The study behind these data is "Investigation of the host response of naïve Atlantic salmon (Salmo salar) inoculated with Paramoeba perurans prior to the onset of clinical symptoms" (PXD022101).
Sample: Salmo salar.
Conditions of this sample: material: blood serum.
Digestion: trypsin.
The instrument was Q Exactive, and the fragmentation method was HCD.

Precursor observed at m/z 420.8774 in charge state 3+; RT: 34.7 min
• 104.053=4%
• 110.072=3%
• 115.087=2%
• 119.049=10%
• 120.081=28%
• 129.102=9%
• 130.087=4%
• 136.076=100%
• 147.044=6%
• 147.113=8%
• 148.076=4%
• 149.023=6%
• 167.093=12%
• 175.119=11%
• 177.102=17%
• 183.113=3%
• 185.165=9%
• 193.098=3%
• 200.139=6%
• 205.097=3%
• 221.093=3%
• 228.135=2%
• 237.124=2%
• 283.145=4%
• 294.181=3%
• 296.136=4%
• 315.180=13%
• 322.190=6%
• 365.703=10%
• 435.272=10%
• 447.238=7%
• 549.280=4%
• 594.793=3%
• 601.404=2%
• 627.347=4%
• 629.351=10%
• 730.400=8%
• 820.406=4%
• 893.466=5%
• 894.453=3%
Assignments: imm H at 110.072, imm F at 120.081, imm Y at 136.076, y1 at 175.119, internal GF-CO at 177.102, a2 at 193.098, internal GF at 205.097, b2 at 221.093, internal TH(cam) at 296.136, y4²⁺ at 315.180, y2 at 322.190, y5²⁺ at 365.703, y3 at 435.272, y6²⁺ at 447.238, y8²⁺ at 549.280, y4 at 629.351, y5 at 730.400, y6 at 893.466
Candidate sequences:
1. YGFYTH(cam)LFR (0.90)
Mods: carbamidomethylation on H6 | Elemental formula: C62H81N15O14 | Precursor mass error: +1.3 ppm | Explained intensity: 69% | Bond coverage: 8 of 8 | Precursor neutral mass: 1259.610 Da | Order not shown by the fragments: none